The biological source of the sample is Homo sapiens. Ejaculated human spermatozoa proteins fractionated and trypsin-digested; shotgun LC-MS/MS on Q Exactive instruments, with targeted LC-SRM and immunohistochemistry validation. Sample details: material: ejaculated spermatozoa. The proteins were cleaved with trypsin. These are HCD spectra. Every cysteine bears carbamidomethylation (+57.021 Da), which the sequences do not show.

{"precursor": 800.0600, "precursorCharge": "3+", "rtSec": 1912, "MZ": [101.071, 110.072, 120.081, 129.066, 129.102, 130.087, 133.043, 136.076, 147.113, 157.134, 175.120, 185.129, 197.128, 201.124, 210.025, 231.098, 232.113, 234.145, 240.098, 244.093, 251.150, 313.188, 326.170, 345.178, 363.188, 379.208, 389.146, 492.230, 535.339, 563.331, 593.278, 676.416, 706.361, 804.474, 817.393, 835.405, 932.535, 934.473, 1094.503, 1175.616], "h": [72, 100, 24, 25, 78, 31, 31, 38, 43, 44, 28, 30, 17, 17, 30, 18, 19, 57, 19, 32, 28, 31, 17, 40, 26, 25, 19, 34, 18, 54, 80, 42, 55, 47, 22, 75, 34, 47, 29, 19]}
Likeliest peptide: LAQIHIQQQDQCVEITEESK selected as M+1 - 75%; alternatively LAQIHIQQQDQ(deam)CVEITEESK - 10%
Source protein: Dynactin subunit 3 (DCTN3, O75935); Location: 129-148; Species: Homo sapiens; Precursor neutral mass: 2397.158 Da (M+1 peak)
Annotated peaks for the first candidate:
immonium Q 101.071
immonium H 110.072
y1-H2O 129.102
y1-NH3 130.087
immonium C(cam) 133.043
y1 147.113
a2 157.134
b2 185.129
TE internal 231.098
y2 234.145
QD internal 244.093
IH internal 251.150
b3 313.188
y3-H2O 345.178
y3 363.188
QIH internal 379.208
CVE internal 389.146
y4 492.230
a5 535.339
b5 563.331
y5 593.278
b6 676.416
y6 706.361
b7 804.474
y7-H2O 817.393
y7 835.405
b8 932.535
y8 934.473
y9 1094.503
b10 1175.616